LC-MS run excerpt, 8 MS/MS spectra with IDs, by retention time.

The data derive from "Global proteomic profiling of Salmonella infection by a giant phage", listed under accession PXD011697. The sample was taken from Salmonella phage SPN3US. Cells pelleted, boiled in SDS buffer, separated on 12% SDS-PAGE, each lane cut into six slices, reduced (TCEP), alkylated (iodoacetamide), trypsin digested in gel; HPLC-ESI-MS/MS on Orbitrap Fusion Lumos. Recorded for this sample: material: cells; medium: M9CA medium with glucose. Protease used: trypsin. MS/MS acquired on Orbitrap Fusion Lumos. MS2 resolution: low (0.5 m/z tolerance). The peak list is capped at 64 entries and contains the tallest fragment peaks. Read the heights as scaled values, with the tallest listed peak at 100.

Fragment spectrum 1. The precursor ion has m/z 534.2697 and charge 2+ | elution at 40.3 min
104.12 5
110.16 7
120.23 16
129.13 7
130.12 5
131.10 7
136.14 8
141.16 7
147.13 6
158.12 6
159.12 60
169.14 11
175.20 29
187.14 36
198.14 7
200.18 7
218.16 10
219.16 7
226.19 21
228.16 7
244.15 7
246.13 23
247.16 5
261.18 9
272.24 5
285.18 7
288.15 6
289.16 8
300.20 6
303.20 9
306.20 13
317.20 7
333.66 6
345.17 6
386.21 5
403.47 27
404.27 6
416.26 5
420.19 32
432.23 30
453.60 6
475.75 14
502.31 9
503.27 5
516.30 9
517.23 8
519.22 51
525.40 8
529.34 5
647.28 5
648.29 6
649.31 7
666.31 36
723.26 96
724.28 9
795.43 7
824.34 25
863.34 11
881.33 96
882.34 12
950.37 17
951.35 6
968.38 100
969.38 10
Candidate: VSGTGFVNMR
Match confidence: confident, 99%
Chemical formula: C45H74N14O14S | Precursor mass error: +1.8 ppm | Share of listed intensity explained: 74% | Bond coverage: 9 of 9 | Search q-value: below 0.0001 | Protein match: Uncharacterized protein (SPN3US_0022, G5DEB5) | Protein positions: 264-273 | Stretches of unproven order: none
Assignments:
m/z 104.12: Imm-M
m/z 120.23: Imm-F
m/z 158.12: y(1)-NH3
m/z 159.12: a(2)
m/z 169.14: b(2)-H2O
m/z 175.20: y(1)
m/z 187.14: b(2)
m/z 226.19: b(3)-H2O
m/z 244.15: b(3)
m/z 288.15: y(2)-H2O
m/z 289.16: y(2)-NH3
m/z 306.20: y(2)
m/z 317.20: a(4)
m/z 333.66: y(5) 2+
m/z 345.17: b(4)
m/z 420.19: y(3)
m/z 475.75: y(9)-H2O 2+
m/z 502.31: y(4)-NH3
m/z 519.22: y(4)
m/z 525.40: p-H2O 2+
m/z 648.29: b(7)
m/z 649.31: y(5)-NH3
m/z 666.31: y(5)
m/z 723.26: y(6)
m/z 724.28: y(6) isotope
m/z 824.34: y(7)
m/z 863.34: y(8)-H2O
m/z 881.33: y(8)
m/z 882.34: y(8) isotope
m/z 950.37: y(9)-H2O
m/z 968.38: y(9)
m/z 969.38: y(9) isotope

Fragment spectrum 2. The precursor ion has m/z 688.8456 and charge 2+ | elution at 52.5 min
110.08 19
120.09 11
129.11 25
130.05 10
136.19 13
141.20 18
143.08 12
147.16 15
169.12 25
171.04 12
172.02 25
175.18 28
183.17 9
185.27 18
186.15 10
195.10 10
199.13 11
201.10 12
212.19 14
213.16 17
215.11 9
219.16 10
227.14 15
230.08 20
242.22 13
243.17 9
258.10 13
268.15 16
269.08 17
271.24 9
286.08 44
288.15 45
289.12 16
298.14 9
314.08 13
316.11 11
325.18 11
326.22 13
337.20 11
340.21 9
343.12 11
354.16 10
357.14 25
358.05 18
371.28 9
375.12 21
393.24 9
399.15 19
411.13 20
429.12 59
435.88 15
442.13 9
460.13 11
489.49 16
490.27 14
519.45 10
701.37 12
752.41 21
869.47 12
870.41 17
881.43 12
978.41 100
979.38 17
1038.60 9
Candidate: NGNLPEYVDISR
Match confidence: confident, 99%
Chemical formula: C59H93N17O21 | Precursor mass error: +2.5 ppm | Share of listed intensity explained: 35% | Bond coverage: 8 of 11 | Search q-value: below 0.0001 | Protein match: Uncharacterized protein (SPN3US_0098, G5DEJ1) | Protein positions: 20-31 | Stretches of unproven order: N1-G2, Y7-V8, I10-S11
Assignments:
m/z 172.02: b(2)
m/z 175.18: y(1)
m/z 258.10: a(3)
m/z 268.15: b(3)-H2O
m/z 269.08: b(3)-NH3
m/z 286.08: b(3)
m/z 357.14: y(3)-H2O
m/z 375.12: y(3)
m/z 399.15: b(4)
m/z 490.27: y(4)
m/z 752.41: y(6)
m/z 869.47: b(8)-H2O
m/z 881.43: y(7)
m/z 978.41: y(8)
m/z 979.38: y(8) isotope

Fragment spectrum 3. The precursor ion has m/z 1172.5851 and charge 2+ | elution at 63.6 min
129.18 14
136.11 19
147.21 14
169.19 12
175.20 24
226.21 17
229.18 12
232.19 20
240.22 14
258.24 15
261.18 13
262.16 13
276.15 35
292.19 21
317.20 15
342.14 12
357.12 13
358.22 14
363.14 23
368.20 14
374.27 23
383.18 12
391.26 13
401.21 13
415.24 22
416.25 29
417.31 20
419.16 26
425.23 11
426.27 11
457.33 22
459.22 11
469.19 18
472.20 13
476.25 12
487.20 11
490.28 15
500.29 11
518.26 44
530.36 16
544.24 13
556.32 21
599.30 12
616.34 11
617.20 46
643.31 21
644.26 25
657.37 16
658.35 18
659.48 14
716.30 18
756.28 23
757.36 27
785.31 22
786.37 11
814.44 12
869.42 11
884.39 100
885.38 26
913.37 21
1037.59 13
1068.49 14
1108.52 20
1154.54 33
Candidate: EQQTSTFLGNGIAIPHGTTDTR
Match confidence: fairly confident, 90%
Chemical formula: C99H158N30O36 | Precursor mass error: +4.3 ppm | Share of listed intensity explained: 30% | Bond coverage: 7 of 21 | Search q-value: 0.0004 | Stretches of unproven order: E1-Q2, Q3-T4, S5-I12, A13-I14, P15-T19
Assignments:
m/z 175.20: y(1)
m/z 240.22: b(2)-H2O
m/z 258.24: b(2)
m/z 276.15: y(2)
m/z 358.22: a(3)
m/z 368.20: b(3)-H2O
m/z 391.26: y(3)
m/z 459.22: a(4)
m/z 469.19: b(4)-H2O
m/z 487.20: b(4)
m/z 556.32: b(5)-H2O
m/z 657.37: b(6)-H2O
m/z 658.35: b(6)-NH3
m/z 884.39: y(8)
m/z 885.38: y(8) isotope
m/z 1068.49: y(10)

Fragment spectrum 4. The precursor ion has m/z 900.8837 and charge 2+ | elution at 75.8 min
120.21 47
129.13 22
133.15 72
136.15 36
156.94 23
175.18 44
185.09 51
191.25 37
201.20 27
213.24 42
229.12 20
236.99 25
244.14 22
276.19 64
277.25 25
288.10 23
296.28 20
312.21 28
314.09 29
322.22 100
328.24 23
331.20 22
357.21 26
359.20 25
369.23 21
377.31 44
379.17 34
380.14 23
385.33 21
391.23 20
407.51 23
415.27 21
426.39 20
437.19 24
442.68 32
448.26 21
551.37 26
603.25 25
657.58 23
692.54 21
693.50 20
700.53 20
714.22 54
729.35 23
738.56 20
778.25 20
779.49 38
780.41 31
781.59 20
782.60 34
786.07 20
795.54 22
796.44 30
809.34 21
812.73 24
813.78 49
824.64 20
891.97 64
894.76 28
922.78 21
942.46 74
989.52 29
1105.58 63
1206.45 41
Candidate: AFC(+57.02)SETYEVYNDFR
Match confidence: confident, 99%
Chemical formula: C80H109N19O27S | Precursor mass error: +3.7 ppm | Share of listed intensity explained: 35% | Bond coverage: 9 of 13 | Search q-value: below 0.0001 | Protein match: DNA-directed RNA polymerase (SPN3US_0034, G5DEC7) | Protein positions: 376-389 | Stretches of unproven order: A1-C3, S4-E5, E8-V9
Assignments:
m/z 120.21: Imm-F
m/z 136.15: Imm-Y
m/z 175.18: y(1)
m/z 191.25: a(2)
m/z 201.20: b(2)-H2O
m/z 322.22: y(2)
m/z 379.17: b(3)
m/z 437.19: y(3)
m/z 448.26: b(4)-H2O
m/z 551.37: y(4)
m/z 714.22: y(5)
m/z 796.44: y(6)-NH3
m/z 891.97: p-H2O 2+
m/z 942.46: y(7)
m/z 1105.58: y(8)
m/z 1206.45: y(9)

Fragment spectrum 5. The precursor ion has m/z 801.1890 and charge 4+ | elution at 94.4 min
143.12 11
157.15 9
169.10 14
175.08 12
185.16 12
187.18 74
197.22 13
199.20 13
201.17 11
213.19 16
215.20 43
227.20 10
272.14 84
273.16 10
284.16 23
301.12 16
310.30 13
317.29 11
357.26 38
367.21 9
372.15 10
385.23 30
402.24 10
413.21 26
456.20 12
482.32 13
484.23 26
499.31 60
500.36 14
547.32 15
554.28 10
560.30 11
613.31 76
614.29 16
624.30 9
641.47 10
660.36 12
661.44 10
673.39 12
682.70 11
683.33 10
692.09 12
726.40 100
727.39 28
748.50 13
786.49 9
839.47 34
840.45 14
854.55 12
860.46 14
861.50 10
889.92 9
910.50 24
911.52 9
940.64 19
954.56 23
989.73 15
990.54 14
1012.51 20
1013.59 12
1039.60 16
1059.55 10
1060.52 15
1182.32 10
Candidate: TLGIPVIVTDHHLPGDTLPDAEAIINPNLR
Match confidence: fairly confident, 90%
Chemical formula: C143H233N39O44 | Precursor mass error: +2.4 ppm | Share of listed intensity explained: 57% | Bond coverage: 13 of 29 | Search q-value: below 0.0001 | Stretches of unproven order: T1-L2, V6-L18, P19-A21, N28-L29
Assignments:
m/z 175.08: y(1)
m/z 187.18: a(2)
m/z 215.20: b(2)
m/z 272.14: b(3)
m/z 357.26: a(4)
m/z 367.21: b(4)-H2O
m/z 385.23: b(4)
m/z 402.24: y(3)
m/z 482.32: b(5)
m/z 499.31: y(4)
m/z 500.36: y(4) isotope
m/z 613.31: y(5)
m/z 614.29: y(5) isotope
m/z 726.40: y(6)
m/z 727.39: y(6) isotope
m/z 839.47: y(7)
m/z 840.45: y(7) isotope
m/z 910.50: y(8)
m/z 911.52: y(8) isotope
m/z 940.64: b(18) 2+
m/z 1039.60: y(9)
m/z 1182.32: b(23) 2+

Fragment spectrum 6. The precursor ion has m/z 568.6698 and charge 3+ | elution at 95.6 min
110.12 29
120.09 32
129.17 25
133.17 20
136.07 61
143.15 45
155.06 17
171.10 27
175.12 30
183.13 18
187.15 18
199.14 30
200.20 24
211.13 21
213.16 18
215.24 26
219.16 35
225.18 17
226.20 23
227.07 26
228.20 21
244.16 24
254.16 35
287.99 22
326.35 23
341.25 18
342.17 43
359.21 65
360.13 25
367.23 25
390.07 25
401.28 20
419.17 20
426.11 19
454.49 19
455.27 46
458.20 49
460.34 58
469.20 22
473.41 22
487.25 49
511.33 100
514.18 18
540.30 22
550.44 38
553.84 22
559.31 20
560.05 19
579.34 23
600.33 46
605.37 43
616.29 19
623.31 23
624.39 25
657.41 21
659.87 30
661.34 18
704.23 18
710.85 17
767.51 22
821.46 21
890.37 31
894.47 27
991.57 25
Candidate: GLLASHAGLNGLLQALR
Match confidence: confident, 99%
Chemical formula: C75H130N24O21 | Precursor mass error: +2.0 ppm | Share of listed intensity explained: 25% | Bond coverage: 8 of 16 | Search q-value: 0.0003 | Stretches of unproven order: G1-L2, A4-H6, A7-G11, A15-L16
Assignments:
m/z 110.12: Imm-H
m/z 143.15: a(2)
m/z 171.10: b(2)
m/z 175.12: y(1)
m/z 244.16: y(4) 2+
m/z 341.25: y(3)-H2O
m/z 342.17: y(3)-NH3
m/z 359.21: y(3)
m/z 487.25: y(4)
m/z 579.34: b(6)
m/z 600.33: y(5)
m/z 710.85: y(14) 2+
m/z 767.51: y(15) 2+
m/z 991.57: b(11)

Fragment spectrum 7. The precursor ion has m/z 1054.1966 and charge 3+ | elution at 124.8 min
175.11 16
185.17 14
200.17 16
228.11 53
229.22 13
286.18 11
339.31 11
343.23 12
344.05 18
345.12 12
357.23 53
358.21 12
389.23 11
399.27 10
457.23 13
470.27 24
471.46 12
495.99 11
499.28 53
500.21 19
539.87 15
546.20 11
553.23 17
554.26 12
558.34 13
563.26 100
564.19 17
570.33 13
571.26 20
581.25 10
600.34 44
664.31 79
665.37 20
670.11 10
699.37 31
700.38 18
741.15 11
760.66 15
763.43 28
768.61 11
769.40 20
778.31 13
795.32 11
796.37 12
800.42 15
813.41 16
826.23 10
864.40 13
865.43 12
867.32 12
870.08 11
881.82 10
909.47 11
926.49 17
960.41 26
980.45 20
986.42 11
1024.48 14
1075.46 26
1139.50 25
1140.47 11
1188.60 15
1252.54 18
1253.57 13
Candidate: NLEITQNLAGGVENTLAAVLDC(+57.02)TVTPM(+15.99)GSR
Match confidence: confident, 99%
Chemical formula: C131H222N38O48S2 | Precursor mass error: +4.4 ppm | Share of listed intensity explained: 58% | Bond coverage: 17 of 29 | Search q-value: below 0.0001 | Stretches of unproven order: N1-L2, G10-A17, A18-V19, P26-S29
Assignments:
m/z 175.11: y(1)
m/z 200.17: a(2)
m/z 228.11: b(2)
m/z 357.23: b(3)
m/z 358.21: b(3) isotope
m/z 470.27: b(4)
m/z 499.28: b(9) 2+
m/z 546.20: y(5)-NH3
m/z 563.26: y(5)
m/z 564.19: y(5) isotope
m/z 570.33: y(10) 2+
m/z 571.26: b(5)
m/z 664.31: y(6)
m/z 665.37: y(6) isotope
m/z 699.37: b(6)
m/z 700.38: b(6) isotope
m/z 763.43: y(7)
m/z 796.37: b(7)-NH3
m/z 813.41: b(7)
m/z 864.40: y(8)
m/z 870.08: b(17) 2+
m/z 909.47: b(8)-NH3
m/z 926.49: b(8)
m/z 1024.48: y(9)
m/z 1139.50: y(10)
m/z 1140.47: y(10) isotope
m/z 1252.54: y(11)
m/z 1253.57: y(11) isotope

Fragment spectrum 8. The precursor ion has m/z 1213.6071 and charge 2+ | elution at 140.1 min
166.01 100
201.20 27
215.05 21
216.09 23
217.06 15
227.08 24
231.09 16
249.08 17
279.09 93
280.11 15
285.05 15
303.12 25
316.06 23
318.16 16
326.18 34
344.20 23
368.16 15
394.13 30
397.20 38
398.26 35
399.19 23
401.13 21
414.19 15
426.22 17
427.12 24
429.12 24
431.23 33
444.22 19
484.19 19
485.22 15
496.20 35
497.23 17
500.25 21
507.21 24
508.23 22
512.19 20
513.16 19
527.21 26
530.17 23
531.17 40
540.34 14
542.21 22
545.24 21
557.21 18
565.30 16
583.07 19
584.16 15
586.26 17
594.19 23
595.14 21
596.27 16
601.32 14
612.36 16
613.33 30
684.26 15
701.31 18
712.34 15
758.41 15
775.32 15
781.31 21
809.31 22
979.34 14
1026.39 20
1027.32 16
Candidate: FTLSVTSGISEPEVAVSQSLDLM(+15.99)
Match confidence: fairly confident, 90%
Chemical formula: C105H172N24O39S | Precursor mass error: +2.6 ppm | Share of listed intensity explained: 29% | Bond coverage: 8 of 22 | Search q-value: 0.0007 | Protein match: Uncharacterized protein (SPN3US_0065, G5DEF8) | Protein positions: 243-265 | Stretches of unproven order: F1-T2, L3-V14, A15-V16, S17-Q18
Assignments:
m/z 166.01: y(1)
m/z 231.09: b(2)-H2O
m/z 249.08: b(2)
m/z 279.09: y(2)
m/z 344.20: b(3)-H2O
m/z 394.13: y(3)
m/z 431.23: b(4)-H2O
m/z 507.21: y(4)
m/z 530.17: b(5)-H2O
m/z 594.19: y(5)
m/z 775.32: b(8)-H2O
m/z 809.31: y(7)
m/z 979.34: y(9)